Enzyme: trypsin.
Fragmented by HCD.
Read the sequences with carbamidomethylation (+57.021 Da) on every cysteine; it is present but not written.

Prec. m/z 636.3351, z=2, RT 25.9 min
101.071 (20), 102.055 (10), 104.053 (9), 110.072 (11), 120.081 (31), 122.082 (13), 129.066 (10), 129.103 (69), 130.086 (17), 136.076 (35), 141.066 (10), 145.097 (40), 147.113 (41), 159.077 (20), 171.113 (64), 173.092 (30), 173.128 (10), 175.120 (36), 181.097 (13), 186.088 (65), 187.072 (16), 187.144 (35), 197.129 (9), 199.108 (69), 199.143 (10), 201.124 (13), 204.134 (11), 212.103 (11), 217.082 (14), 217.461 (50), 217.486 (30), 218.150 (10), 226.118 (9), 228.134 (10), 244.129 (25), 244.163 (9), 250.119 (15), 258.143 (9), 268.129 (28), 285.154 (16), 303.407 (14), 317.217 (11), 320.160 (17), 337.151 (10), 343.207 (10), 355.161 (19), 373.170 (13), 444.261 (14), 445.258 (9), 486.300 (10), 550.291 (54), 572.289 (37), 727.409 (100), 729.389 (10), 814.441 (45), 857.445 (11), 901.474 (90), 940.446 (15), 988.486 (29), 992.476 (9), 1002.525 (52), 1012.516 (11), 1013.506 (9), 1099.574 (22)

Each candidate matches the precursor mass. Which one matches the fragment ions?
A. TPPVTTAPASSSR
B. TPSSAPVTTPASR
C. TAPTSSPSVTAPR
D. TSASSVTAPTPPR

It's C: TAPTSSPSVTAPR. How many b and y ions match? 2 for A, 3 for B, 10 for C and 1 for D.

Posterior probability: 0.99
Identified fragments: 727.409 y7; 901.474 y9; 550.291 y11^2; 1002.525 y10; 814.441 y8; 145.097 a2; 175.120 y1; 173.092 b2; 1099.574 y11; 444.261 y4; 373.170 int(PTSS); 343.207 y3